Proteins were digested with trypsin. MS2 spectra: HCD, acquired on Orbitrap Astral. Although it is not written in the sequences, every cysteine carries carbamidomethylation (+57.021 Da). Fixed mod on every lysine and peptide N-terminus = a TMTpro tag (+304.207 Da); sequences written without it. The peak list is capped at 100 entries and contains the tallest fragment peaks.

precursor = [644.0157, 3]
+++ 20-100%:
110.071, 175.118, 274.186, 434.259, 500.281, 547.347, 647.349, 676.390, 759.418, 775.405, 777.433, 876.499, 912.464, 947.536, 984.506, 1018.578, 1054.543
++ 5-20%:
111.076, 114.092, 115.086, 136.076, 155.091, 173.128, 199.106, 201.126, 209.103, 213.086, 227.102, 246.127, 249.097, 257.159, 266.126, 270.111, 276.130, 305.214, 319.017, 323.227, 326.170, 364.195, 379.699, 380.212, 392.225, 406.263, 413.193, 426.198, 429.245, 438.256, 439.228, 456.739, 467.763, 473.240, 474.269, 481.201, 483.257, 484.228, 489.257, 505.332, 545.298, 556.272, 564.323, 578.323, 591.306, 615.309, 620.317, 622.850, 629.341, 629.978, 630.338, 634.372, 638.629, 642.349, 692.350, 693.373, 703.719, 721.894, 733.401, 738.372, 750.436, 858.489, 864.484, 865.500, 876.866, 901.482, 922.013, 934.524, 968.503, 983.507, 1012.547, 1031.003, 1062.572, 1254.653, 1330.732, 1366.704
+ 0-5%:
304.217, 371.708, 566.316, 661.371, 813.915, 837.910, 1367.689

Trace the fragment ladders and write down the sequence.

Neutral mass 1929.025 Da (precursor m/z 644.0157, 3+).

y series | from C-terminus | start H2O + H+ (19.018):
y1 175.118: +156.100 = R
y2 274.186: +99.068 = V
y4 500.281: +226.095 = a gap, perhaps E + P
y5 647.349: +147.068 = F
y6 775.405: +128.056 = Q
y7 912.464: +137.059 = H
y8 983.507: +71.043 = A
y9 1054.543: +71.036 = A
y11 1254.653: +200.110 = a gap, perhaps L/I + S, or T + V
From the end of the y ladder to the whole peptide (MH+): 675.38 = residues not identified by this step

b ions in order from the N-terminus, measured from a proton (1.007):
b1 434.259: +433.252 = E with the terminal +304.21
b2 547.347: +113.088 = L/I
b3 676.390: +129.043 = E
b4 777.433: +101.043 = T
b5 876.499: +99.066 = V
b6 947.536: +71.037 = A
b7 1018.578: +71.042 = A

What the steps support is ELETVAAHQF{226.095}VR; they leave the rest open. Leu and Ile weigh the same, so both are written L.

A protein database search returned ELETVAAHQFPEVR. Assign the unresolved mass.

Gap 226.095 -> PE (226.095)
Total: 1929.028 Da calculated, 1929.025 Da from the precursor.

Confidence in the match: firm
Peak labels: 110.071 is immonium H; 111.076 is immonium H+i; 175.118 is y1; 199.106 is PE-CO internal; 209.103 is AH internal; 227.102 is PE internal; 257.159 is y2-NH3; 266.126 is HQ internal; 274.186 is y2; 305.214 is tag ion; 326.170 is PEV internal; 379.699 is y6-NH3(2+); 406.263 is a1; 413.193 is HQF internal; 434.259 is b1; 456.739 is y7(2+); 473.240 is FPEV internal; 483.257 is y4-NH3; 484.228 is AHQF internal; 500.281 is y4; 547.347 is b2; 578.323 is b8(2+); 629.341 is y5-H2O; 642.349 is b9(2+); 647.349 is y5; 676.390 is b3; 692.350 is y12(2+); 759.418 is b4-H2O; 775.405 is y6; 777.433 is b4; 858.489 is b5-H2O; 876.499 is b5; 912.464 is y7; 947.536 is b6; 983.507 is y8; 1018.578 is b7; 1054.543 is y9; 1254.653 is y11